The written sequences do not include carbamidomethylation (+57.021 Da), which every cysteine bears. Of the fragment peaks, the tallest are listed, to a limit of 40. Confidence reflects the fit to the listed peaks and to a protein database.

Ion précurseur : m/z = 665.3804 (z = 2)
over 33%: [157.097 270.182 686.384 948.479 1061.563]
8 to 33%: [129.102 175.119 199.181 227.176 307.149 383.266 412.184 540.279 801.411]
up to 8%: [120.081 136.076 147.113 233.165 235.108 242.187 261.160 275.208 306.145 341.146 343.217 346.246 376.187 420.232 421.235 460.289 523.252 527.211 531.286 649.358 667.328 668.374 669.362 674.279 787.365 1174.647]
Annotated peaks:
y6: 686.384
y8: 948.479
y9: 1061.563
y7: 801.411
y1-H2O: 129.102
internal IL-CO: 199.181
internal IL: 227.176
internal PENAK: 540.279
internal PENA: 412.184
y4: 460.289
y10: 1174.647
internal LF-CO: 233.165
internal PEN: 341.146
internal LFD: 376.187
immonium F: 120.081
y6-NH3: 669.362
y2: 275.208
internal LF: 261.160
y6-H2O: 668.374
y1: 147.113
y9 2+: 531.286
y3: 346.246
Rank 1: (+42.01)-LILFDPENAKK, highly likely, 90%
Modified residues: acetylation on the N-terminus; Elemental formula: C62H100N14O18; Precursor error: +9.2 ppm; Cleavages seen: 9 of 10; Observed mass: 1328.746 Da

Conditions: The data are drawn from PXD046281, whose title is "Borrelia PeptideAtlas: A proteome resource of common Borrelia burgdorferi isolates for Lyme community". Sample source (organism): Borreliella burgdorferi. Recorded for this sample: run type: fraction series; strain: B31-5A4; extract: total proteome, high pH reversed-phase fractionation; fraction: fraction 4.